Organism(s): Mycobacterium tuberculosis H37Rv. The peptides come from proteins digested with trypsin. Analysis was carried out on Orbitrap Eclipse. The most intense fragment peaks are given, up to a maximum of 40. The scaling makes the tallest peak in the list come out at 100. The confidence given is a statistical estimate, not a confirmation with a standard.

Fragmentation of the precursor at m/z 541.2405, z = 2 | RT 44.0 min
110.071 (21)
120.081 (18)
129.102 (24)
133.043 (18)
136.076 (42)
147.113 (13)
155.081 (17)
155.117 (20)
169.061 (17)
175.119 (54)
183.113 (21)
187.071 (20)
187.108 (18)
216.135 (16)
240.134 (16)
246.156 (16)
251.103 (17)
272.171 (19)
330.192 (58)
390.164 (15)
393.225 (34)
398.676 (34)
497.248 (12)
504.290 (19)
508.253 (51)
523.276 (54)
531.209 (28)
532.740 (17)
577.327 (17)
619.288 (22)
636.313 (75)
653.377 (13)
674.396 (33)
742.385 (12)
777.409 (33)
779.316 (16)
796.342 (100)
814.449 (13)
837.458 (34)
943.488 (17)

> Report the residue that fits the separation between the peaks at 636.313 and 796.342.
A difference of 160.029 is observed; it matches cysteine (C) with carbamidomethylation, residue mass 160.031.

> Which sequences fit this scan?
{"EGVC[Carbamidomethyl]QDFAR": "confident"}

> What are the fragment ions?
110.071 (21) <none>
120.081 (18) <immonium F>
129.102 (24) <none>
133.043 (18) <immonium C(cam)>
136.076 (42) <none>
147.113 (13) <none>
155.081 (17) <none>
155.117 (20) <none>
169.061 (17) <b2-H2O>
175.119 (54) <y1>
183.113 (21) <none>
187.071 (20) <b2>
187.108 (18) <none>
216.135 (16) <none>
240.134 (16) <none>
246.156 (16) <y2>
251.103 (17) <none>
272.171 (19) <none>
330.192 (58) <none>
390.164 (15) <y6-NH3 2+>
393.225 (34) <y3>
398.676 (34) <y6 2+>
497.248 (12) <none>
504.290 (19) <none>
508.253 (51) <y4>
523.276 (54) <none>
531.209 (28) <none>
532.740 (17) <none>
577.327 (17) <none>
619.288 (22) <y5-NH3>
636.313 (75) <y5>
653.377 (13) <none>
674.396 (33) <none>
742.385 (12) <none>
777.409 (33) <none>
779.316 (16) <y6-NH3>
796.342 (100) <y6>
814.449 (13) <none>
837.458 (34) <none>
943.488 (17) <none>

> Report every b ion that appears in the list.
b2.